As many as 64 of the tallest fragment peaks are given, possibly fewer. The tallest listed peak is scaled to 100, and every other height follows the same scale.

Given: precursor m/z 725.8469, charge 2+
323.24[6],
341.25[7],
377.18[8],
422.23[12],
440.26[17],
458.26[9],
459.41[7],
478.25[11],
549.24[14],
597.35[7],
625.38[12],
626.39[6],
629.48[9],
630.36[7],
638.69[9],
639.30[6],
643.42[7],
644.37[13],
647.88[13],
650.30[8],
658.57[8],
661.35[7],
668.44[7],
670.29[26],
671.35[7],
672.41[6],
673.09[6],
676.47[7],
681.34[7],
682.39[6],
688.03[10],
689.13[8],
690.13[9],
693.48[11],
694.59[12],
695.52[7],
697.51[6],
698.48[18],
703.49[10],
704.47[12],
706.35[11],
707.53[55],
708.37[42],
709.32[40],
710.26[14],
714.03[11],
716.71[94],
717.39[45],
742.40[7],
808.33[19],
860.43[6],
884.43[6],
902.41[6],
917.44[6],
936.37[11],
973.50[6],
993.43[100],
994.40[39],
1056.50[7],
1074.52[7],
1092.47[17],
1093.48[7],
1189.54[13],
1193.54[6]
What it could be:
1. VGTTVGQVC(cam)ATDKD (99%)
Modified residues: carbamidomethylation on C9 | Elemental formula: C58H99N17O24S | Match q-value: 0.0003 | Residues whose order the peaks leave open: K13-D14
Ion assignments:
323.24[6] (?),
341.25[7] (b4-H2O),
377.18[8] (y3),
422.23[12] (?),
440.26[17] (b5-H2O),
458.26[9] (b5),
459.41[7] (?),
478.25[11] (y4),
549.24[14] (y5),
597.35[7] (y11²⁺),
625.38[12] (b7-H2O),
626.39[6] (?),
629.48[9] (?),
630.36[7] (?),
638.69[9] (?),
639.30[6] (?),
643.42[7] (b7),
644.37[13] (?),
647.88[13] (y12²⁺),
650.30[8] (?),
658.57[8] (?),
661.35[7] (?),
668.44[7] (?),
670.29[26] (?),
671.35[7] (?),
672.41[6] (?),
673.09[6] (?),
676.47[7] (y13²⁺),
681.34[7] (?),
682.39[6] (?),
688.03[10] (?),
689.13[8] (?),
690.13[9] (?),
693.48[11] (?),
694.59[12] (?),
695.52[7] (?),
697.51[6] (?),
698.48[18] (?),
703.49[10] (?),
704.47[12] (?),
706.35[11] (?),
707.53[55] (?),
708.37[42] (?),
709.32[40] (y6),
710.26[14] (y6 isotope),
714.03[11] (?),
716.71[94] (precursor-H2O²⁺),
717.39[45] (?),
742.40[7] (b8),
808.33[19] (y7),
860.43[6] (?),
884.43[6] (b9-H2O),
902.41[6] (b9),
917.44[6] (?),
936.37[11] (y8),
973.50[6] (b10),
993.43[100] (y9),
994.40[39] (y9 isotope),
1056.50[7] (b11-H2O),
1074.52[7] (?),
1092.47[17] (y10),
1093.48[7] (y10 isotope),
1189.54[13] (b12),
1193.54[6] (y11)

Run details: Acquired on Orbitrap Fusion ETD with CID. MS2 resolution: low (0.5 m/z tolerance). No biological sample was used; the peptides were synthesised.